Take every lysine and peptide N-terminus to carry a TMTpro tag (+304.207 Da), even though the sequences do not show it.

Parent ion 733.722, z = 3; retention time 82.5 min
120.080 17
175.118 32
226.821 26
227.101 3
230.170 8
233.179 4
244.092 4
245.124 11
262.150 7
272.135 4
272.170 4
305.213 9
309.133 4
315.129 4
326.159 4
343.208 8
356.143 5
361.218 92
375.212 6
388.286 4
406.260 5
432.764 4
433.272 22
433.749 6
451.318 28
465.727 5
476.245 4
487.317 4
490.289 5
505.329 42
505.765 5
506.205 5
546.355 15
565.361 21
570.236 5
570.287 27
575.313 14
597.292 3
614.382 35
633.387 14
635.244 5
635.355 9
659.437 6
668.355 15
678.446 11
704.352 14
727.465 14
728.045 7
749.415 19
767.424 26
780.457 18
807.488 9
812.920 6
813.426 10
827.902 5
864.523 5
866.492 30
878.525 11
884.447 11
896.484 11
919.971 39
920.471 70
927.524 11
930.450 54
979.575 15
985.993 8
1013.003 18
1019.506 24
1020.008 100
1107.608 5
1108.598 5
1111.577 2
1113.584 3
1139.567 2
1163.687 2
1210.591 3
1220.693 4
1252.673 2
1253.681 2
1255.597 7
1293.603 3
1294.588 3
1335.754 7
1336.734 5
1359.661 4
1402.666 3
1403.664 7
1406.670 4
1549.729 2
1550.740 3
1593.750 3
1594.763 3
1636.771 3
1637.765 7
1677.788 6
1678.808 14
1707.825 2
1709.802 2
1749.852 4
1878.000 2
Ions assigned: {"y3": 361.218, "b12 2+ iso1": 920.471, "y8": 930.450, "b12 2+": 919.971, "y1": 175.118, "b1": 433.272, "b4": 780.457, "imm. F": 120.080, "b2": 546.355, "y5": 575.313, "y6": 704.352, "b3": 633.387, "b5": 927.524, "y2-NH3": 245.124, "b10 2+ iso1": 813.426, "whole tag": 305.213, "b7 2+": 635.355, "y3-H2O": 343.208, "precursor-NH3 3+": 728.045, "y2": 262.150, "y10-NH3": 1255.597, "b10 2+": 812.920, "PEE internal": 356.143, "PEEVD internal": 570.236, "y8 2+": 465.727, "y4": 476.245, "y14-NH3": 1749.852, "y11-NH3": 1402.666, "y13-NH3": 1636.771, "y12-NH3 iso1": 1550.740, "y12-NH3": 1549.729, "b7-NH3 iso1": 1253.681, "b7-NH3": 1252.673}
Peptide: QLSFFWRPEEVDVSR
Certainty: 99%
Other possibilities: none
Modifications: only the fixed ones
Theoretical neutral mass: 2198.1445 Da
Matched intensity: 43%
Backbone bonds with an ion: 12 of 14
Neutral mass: 2198.144 Da
Order not fixed by the main ion series: W6-R7, P8-E9
Another precursor seems to contribute: AEYVVILAGDHIYK, 3+, precursor 733.76. Ions: y1 451.318, y2 614.382, b3 668.355, y3 727.465, b4 767.424, y4 864.523, b5 866.492, b6 979.575, y7 1107.608, y8 1220.693

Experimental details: The protein sample was treated with trypsin for digestion. Acquired on Orbitrap Fusion Lumos.